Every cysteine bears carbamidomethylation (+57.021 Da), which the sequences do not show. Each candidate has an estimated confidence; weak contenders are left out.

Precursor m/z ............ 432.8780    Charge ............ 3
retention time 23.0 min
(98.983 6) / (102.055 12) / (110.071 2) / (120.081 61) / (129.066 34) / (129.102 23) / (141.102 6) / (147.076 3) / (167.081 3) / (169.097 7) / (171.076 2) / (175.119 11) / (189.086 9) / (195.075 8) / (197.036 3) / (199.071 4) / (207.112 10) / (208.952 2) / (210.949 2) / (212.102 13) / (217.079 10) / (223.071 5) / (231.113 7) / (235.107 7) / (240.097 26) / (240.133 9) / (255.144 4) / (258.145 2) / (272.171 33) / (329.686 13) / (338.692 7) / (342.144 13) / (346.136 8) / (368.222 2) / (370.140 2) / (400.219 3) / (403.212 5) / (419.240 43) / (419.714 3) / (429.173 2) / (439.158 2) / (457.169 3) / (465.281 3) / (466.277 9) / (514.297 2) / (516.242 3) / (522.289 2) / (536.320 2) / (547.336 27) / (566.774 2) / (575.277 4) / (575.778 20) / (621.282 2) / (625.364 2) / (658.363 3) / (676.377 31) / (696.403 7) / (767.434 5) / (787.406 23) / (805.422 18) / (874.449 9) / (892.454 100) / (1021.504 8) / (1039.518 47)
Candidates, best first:
* EQFSEEKFPR | 99%
Molecular formula: C58H85N15O19
Theoretical neutral mass: 1295.6146 Da
Precursor error: -1.9 ppm
Share of listed intensity explained: 70%
Species: Sordaria macrospora
Precursor neutral mass: 1295.612 Da
Residues the ladder does not order: E1-Q2
Ion assignments:
- a1, 102.06
- immonium F, 120.08
- y1, 175.12
- internal FS-CO, 207.11
- internal FS, 235.11
- b2-H2O, 240.10
- internal EK-H2O, 240.13
- y2-NH3, 255.14
- internal EK, 258.15
- y2, 272.17
- y5-H2O++, 329.69
- y5++, 338.69
- y6++, 403.21
- y3, 419.24
- y4, 547.34
- y9-NH3++, 575.78
- y5-H2O, 658.36
- y5, 676.38
- y6-H2O, 787.41
- y6, 805.42
- y7-H2O, 874.45
- y7, 892.45
- y8-H2O, 1021.50
- y8, 1039.52

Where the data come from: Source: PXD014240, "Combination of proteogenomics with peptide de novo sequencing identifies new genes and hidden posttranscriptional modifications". The analysed material came from Sordaria macrospora. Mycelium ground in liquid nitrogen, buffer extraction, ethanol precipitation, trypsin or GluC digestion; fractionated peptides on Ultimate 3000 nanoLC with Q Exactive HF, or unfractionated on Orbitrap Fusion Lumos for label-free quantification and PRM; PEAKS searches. Sample details: strain: R19027 (wild type); genotype: wild type; genome: PRJNA391581; material: mycelium; time: 7 days; medium: BMM liquid medium; method: trypsin digestion, pH 8. Proteins were subjected to digestion with trypsin.